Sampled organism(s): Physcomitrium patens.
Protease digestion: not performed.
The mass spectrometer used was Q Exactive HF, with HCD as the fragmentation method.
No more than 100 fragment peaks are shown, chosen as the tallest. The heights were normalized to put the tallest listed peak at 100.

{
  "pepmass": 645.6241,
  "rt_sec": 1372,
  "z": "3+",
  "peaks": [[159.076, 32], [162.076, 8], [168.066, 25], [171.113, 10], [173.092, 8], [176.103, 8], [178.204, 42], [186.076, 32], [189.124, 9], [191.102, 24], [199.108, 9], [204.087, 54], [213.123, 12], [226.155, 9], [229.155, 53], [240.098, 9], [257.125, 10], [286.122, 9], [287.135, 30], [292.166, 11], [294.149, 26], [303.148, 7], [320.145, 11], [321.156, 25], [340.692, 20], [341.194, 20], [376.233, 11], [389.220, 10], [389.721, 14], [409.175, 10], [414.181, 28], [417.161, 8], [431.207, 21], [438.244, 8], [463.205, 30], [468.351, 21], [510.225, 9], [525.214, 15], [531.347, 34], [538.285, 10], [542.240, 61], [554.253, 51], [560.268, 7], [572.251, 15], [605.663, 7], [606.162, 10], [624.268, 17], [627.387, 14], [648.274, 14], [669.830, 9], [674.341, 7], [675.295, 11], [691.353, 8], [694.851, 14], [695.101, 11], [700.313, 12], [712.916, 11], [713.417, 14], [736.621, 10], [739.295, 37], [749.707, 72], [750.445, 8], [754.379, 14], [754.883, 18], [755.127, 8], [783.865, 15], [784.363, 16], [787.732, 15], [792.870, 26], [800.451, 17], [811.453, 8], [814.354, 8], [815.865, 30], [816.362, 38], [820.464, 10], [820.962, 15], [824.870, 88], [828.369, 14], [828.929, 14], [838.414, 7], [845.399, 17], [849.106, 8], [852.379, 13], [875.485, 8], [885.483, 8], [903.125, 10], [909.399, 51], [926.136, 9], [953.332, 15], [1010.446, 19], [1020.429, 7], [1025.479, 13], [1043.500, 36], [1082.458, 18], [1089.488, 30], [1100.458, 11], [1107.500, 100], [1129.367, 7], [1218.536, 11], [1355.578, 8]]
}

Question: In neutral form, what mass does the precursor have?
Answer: Taking the proton mass 1.00728 off the m/z and then multiplying by 3 gives 1933.850 Da.

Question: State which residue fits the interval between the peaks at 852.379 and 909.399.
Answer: A difference of 57.020 is observed; it matches glycine (G), residue mass 57.021.

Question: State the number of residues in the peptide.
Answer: 18 amino acid residues.

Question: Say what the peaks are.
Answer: y_2 +M[Oxidation]K at 294.149, y_3 +D at 409.175, y_4 +T at 510.225, y_5 +N at 624.268, y_6 +D at 739.295, y_7 +L at 852.379, y_8 +G at 909.399, y_9 +T at 1010.446, y_10 +P at 1107.500, y_10^2 at 554.253, y_15^2 at 824.870, b_2 +SA at 159.076, b_3 +Q at 287.135, b_6 +PGM at 572.251, b_7 +Q at 700.313, b_8 +Q at 828.369, y_5-64 at 560.268, y_6-64 at 675.295, y_8-64 at 845.399, y_10-64 at 1043.500, y_10-18 at 1089.488, y_11-17 at 1218.536, y_15-64^2 at 792.870, y_15-18^2 at 815.865, y_15-17^2 at 816.362, internal PGM at 286.122, internal QPGM at 414.181, internal PGMQQ at 542.240

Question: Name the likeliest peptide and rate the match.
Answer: SAQPGMQQPTGLDNTDM[Oxidation]K
Conf.: 99%

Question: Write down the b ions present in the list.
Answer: b2, b3, b6, b7 and b8.

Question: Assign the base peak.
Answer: Ion y_10 is the peak at m/z 1107.500: the last 10 residues (PTGLDNTDMK), charge 1+.

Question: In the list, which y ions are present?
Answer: y2, y3, y4, y5, y6, y7, y8, y9, y10 and y15.

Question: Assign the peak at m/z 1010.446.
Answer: Identity of m/z 1010.446: y_9 - the last 9 residues (TGLDNTDMK), charge 1+.